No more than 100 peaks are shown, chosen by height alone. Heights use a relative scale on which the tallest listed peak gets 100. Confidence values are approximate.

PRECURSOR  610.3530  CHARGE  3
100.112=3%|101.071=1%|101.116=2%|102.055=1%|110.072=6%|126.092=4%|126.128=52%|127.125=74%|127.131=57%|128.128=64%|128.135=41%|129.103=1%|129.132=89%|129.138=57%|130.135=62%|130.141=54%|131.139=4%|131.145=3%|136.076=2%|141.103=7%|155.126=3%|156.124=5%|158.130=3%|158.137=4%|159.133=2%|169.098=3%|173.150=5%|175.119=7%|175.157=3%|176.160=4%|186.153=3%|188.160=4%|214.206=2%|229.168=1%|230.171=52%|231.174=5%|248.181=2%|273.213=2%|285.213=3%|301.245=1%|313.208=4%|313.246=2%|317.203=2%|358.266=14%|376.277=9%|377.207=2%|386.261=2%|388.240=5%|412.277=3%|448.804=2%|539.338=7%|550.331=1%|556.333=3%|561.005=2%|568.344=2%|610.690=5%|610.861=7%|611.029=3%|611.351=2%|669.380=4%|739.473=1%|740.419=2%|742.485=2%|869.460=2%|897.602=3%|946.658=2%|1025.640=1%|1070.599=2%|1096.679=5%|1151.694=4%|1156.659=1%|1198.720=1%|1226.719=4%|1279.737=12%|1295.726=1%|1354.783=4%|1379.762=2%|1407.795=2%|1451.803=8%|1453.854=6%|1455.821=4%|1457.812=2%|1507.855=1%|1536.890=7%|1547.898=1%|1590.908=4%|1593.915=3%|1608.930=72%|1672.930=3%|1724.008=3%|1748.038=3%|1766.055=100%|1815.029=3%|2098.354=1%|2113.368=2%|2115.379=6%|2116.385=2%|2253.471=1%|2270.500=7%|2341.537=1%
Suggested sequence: (tmt)-M(ox)VQEAEK(tmt)YK(tmt)
Certainty: 0.90
Mods: a TMT 6/10/11-plex tag on the N-terminus, oxidation on M1, a TMT 6/10/11-plex tag on K7 and a TMT 6/10/11-plex tag on K9
Molecular formula: C73[13C]12H140N15[15N]3O23S
Precursor mass error: -0.1 ppm
Share of listed intensity explained: 63%
Bonds covered: 6 of 8
Order not shown by the fragments: V2-E4
Annotated peaks: y1 376.277, y2 539.338, y3²⁺ 448.804, y4 1025.640, y5 1096.679, b1 377.207, y1-H2O 358.266, b2-CH4SO 412.277, b4-CH4SO 669.380, b5-CH4SO 740.419, b6-CH4SO 869.460, b7-CH4SO 1226.719, immonium Q 101.071, immonium E 102.055, immonium Y 136.076, cleaved tag 230.171, tag reporter 126.128, tag reporter 127.125, tag reporter 127.131, tag reporter 128.128, tag reporter 128.135, tag reporter 129.132, tag reporter 129.138, tag reporter 130.135, tag reporter 130.141, tag reporter 131.139, tag reporter 131.145, cleaved tag+i 231.174

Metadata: The biological source of the sample is Homo sapiens. Experimental condition: strain: iPSC line with NKX2-1 GFP and SFTPC tdTomato reporters; material: iPSC-derived alveolar epithelial type 2 cells; genotype: doxycycline-inducible KRAS G12D in AAVS1; extract: whole proteome; tmt mix: doxycycline vs vehicle. Digest: trypsin. Recorded on Q Exactive HF-X. Fragment peaks have been charge-reduced to 1+ wherever their charge could be determined.